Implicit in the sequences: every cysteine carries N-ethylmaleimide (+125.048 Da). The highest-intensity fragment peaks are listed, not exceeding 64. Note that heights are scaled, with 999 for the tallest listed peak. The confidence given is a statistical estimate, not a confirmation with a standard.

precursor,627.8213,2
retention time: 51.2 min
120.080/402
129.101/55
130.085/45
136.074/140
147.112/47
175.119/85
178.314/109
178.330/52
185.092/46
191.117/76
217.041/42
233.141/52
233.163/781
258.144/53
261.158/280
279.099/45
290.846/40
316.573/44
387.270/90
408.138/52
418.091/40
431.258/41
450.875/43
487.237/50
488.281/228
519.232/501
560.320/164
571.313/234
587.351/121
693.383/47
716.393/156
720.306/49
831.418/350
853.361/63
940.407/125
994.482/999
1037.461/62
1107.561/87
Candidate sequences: {"FLYDEVGGVQK": "99%"}
Chemical formula: C58H87N13O18; Theoretical neutral mass: 1253.6292 Da; Precursor error: -0.9 ppm; Matched intensity: 66%; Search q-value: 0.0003
Fragment ions: 994.482 is y9+ | 233.163 is a2+ | 120.080 is Imm-F | 831.418 is y8+ | 261.158 is b2+ | 488.281 is y5+ | 716.393 is y7+ | 136.074 is Imm-Y | 587.351 is y6+ | 1107.561 is y10+ | 129.101 is y1-H2O+ | 258.144 is y2-NH3+ | 408.138 is int(YDE) | 147.112 is y1+ | 130.085 is y1-NH3+ | 279.099 is int(YD) | 431.258 is y4+

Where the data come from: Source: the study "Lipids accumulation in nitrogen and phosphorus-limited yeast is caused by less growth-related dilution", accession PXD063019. Organisms in this study: Yarrowia lipolytica and Rhodotorula toruloides. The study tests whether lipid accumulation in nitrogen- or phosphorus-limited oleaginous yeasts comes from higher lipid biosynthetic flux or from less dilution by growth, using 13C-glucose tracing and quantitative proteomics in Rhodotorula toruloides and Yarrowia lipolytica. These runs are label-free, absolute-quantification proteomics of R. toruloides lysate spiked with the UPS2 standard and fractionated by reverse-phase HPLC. Sample conditions: strain: IFO0880; material: cells; method: label-free data-dependent acquisition, Orbitrap Fusion Lumos. Digestion of the proteins employed trypsin. Dissociation method: HCD.